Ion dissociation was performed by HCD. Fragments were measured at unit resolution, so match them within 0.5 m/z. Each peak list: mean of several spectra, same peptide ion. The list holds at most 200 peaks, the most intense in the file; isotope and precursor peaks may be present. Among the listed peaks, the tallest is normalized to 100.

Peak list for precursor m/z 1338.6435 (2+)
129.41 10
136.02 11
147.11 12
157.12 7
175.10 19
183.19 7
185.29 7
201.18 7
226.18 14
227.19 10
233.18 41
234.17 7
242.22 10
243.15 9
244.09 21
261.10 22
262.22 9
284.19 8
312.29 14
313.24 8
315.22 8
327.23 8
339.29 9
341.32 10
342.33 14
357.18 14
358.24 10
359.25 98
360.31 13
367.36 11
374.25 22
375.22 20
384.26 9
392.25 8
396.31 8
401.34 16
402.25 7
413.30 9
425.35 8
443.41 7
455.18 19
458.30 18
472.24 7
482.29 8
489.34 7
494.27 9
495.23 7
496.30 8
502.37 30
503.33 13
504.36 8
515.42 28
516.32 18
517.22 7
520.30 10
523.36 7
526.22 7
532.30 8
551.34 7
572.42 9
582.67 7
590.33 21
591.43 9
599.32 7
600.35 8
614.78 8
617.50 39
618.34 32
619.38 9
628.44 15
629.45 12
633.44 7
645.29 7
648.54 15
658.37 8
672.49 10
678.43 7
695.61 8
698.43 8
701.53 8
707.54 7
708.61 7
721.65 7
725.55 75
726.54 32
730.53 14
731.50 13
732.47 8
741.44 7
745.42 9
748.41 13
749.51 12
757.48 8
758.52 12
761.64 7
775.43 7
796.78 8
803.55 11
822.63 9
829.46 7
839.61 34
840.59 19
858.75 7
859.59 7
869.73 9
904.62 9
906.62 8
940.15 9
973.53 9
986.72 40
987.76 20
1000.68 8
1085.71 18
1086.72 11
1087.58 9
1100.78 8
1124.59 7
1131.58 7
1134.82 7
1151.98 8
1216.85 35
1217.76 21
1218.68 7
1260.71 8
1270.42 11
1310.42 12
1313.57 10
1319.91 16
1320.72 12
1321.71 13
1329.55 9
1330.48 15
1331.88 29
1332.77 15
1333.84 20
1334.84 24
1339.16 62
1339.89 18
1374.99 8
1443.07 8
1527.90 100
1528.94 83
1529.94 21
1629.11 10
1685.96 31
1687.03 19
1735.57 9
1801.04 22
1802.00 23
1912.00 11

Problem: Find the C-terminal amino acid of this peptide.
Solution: R, that is, arginine.

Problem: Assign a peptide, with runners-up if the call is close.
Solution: QDMPYLQDGTPVDMVFNPLGVPSR, 99%

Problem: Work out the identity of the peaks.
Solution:
y1: 175.10
b2-H2O: 226.18
b2: 244.09
y2: 262.22
y3-H2O: 341.32
y3-NH3: 342.33
b3-H2O: 357.18
y3: 359.25
y3 M+1: 360.31
b3: 375.22
b4-NH3: 455.18
y4: 458.30
b4: 472.24
y5: 515.42
b5-H2O: 617.50
y6: 628.44
y7-H2O: 707.54
y7-NH3: 708.61
y7: 725.55
y7 M+1: 726.54
b6-H2O: 730.53
b6: 748.41
y8: 839.61
y8 M+1: 840.59
b8-H2O: 973.53
y9: 986.72
y9 M+1: 987.76
y10: 1085.71
y10 M+1: 1086.72
b10-H2O: 1131.58
y11: 1216.85
y11 M+1: 1217.76
y12: 1331.88
y12 M+1: 1332.77
y14: 1527.90
y14 M+1: 1528.94
y16: 1685.96
y16 M+1: 1687.03
y17: 1801.04
y17 M+1: 1802.00
y18-NH3: 1912.00

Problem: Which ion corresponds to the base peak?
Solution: The ion y14 gives the peak at m/z 1527.90; it corresponds to the last 14 residues (PVDMVFNPLGVPSR), charge 1+.

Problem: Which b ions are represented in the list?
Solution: b2, b3, b4 and b6.

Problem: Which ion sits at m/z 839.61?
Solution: The signal at m/z 839.61 corresponds to y8, namely the last 8 residues (NPLGVPSR), charge 1+.

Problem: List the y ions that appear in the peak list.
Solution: y1, y2, y3, y4, y5, y6, y7, y8, y9, y10, y11, y12, y14, y16 and y17.